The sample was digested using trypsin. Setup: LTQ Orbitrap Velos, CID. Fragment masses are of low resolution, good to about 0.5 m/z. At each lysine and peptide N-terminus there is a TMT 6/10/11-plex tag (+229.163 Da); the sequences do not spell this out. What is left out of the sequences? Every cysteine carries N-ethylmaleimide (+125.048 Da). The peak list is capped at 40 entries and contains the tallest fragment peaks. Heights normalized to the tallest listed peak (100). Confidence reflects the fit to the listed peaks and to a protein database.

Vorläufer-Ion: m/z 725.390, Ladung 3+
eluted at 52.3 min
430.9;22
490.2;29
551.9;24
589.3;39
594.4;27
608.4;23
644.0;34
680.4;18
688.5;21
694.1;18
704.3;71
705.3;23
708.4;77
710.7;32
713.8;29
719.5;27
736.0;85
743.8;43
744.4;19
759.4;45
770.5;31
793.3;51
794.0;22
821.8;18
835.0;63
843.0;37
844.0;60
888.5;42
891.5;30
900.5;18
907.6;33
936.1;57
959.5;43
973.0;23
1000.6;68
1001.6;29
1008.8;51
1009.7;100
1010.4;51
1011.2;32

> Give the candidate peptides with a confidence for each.
1. MEVDRQNLAEAVTLAER (confidence 0.99)

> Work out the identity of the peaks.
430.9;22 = b5++
490.2;29 = b2
551.9;24 = b7++
589.3;39 = y5 or b3
594.4;27 = n/a
608.4;23 = b8++
644.0;34 = b9++
680.4;18 = n/a
688.5;21 = y6
694.1;18 = n/a
704.3;71 = b4
705.3;23 = b4 iso1
708.4;77 = b10++
710.7;32 = n/a
713.8;29 = n/a
719.5;27 = p-H2O+++
736.0;85 = y13++
743.8;43 = b11++
744.4;19 = n/a
759.4;45 = y7
770.5;31 = n/a
793.3;51 = y14++ or b12++
794.0;22 = n/a
821.8;18 = n/a
835.0;63 = n/a
843.0;37 = y15++
844.0;60 = b13++
888.5;42 = y8
891.5;30 = b14-H2O++
900.5;18 = b14++
907.6;33 = y16++
936.1;57 = b15++
959.5;43 = y9
973.0;23 = n/a
1000.6;68 = b16++
1001.6;29 = n/a
1008.8;51 = n/a
1009.7;100 = n/a
1010.4;51 = n/a
1011.2;32 = n/a

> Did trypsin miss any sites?
Missed cleavages: 1; C-terminal to R5.

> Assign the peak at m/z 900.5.
The peak at m/z 900.5 belongs to b14++, i.e. the first 14 residues (MEVDRQNLAEAVTL), charge 2+.